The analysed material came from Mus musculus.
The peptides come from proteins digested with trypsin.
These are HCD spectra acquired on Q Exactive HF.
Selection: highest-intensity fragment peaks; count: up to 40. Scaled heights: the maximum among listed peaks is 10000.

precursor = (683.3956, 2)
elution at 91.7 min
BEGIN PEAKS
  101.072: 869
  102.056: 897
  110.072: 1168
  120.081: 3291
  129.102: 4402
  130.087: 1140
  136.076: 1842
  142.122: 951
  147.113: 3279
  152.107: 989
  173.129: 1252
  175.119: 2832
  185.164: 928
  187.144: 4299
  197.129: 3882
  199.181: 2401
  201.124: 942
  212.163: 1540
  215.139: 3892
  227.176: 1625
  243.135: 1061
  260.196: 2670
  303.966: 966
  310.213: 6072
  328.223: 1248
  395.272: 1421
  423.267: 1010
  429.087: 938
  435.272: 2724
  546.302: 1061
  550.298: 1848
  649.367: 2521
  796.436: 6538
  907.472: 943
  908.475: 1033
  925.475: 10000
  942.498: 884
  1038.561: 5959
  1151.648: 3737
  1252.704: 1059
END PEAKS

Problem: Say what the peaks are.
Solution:
102.056,imm E
120.081,imm F
175.119,y1+
187.144,a2+
197.129,b2-H2O+
199.181,internal-LL-CO
215.139,b2+
227.176,internal-LL
243.135,internal-LE
310.213,b3-H2O+
328.223,b3+
435.272,y3+
550.298,y4+
649.367,y5+
796.436,y6+
907.472,y7-H2O+
908.475,y7-H2O+ 13C
925.475,y7+
1038.561,y8+
1151.648,y9+
1252.704,y10+

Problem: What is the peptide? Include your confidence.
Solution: LTLLEFVDFLR (almost certain, 99%)